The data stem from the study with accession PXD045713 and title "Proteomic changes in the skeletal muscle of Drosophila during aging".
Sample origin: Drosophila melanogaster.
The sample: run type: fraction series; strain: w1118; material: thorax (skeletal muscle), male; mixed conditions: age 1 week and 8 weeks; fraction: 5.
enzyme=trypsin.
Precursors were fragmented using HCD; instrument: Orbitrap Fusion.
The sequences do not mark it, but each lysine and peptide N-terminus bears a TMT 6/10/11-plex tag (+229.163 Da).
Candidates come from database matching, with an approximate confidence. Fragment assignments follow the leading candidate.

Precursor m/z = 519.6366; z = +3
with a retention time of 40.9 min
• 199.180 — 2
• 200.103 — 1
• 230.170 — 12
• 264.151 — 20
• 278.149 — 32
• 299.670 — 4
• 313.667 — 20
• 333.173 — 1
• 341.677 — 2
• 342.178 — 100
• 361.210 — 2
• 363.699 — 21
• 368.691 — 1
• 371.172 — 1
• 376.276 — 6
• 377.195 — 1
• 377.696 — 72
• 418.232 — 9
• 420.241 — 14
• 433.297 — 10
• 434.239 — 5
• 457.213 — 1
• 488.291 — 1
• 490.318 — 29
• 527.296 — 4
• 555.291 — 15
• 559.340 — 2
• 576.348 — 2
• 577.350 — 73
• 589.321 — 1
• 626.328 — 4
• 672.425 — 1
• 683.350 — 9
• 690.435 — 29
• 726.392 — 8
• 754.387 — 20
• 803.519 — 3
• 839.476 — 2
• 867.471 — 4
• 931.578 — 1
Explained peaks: y1 at 376.276; y2 at 433.297; y3 at 490.318; y4 at 577.350; y5 at 690.435; y6 at 803.519; y8 at 931.578; b1 at 361.210; b2 at 418.232; b3 at 555.291; b3++ at 278.149; b4 at 626.328; b4++ at 313.667; b5 at 683.350; b5++ at 342.178; b6 at 754.387; b6++ at 377.696; b7 at 867.471; b7++ at 434.239; y4-H2O at 559.340; y5-H2O at 672.425; b5-H2O++ at 333.173; b6-H2O++ at 368.691; a3 at 527.296; a6 at 726.392; a7 at 839.476; AGA internal at 200.103; whole tag at 230.170
Best hit: MGHAGAIISGGK
Estimated probability: 0.99
Modifications: only the fixed ones; Mass error: -2.0 ppm; Neutral mass: 1555.888 Da; Order not shown by the fragments: none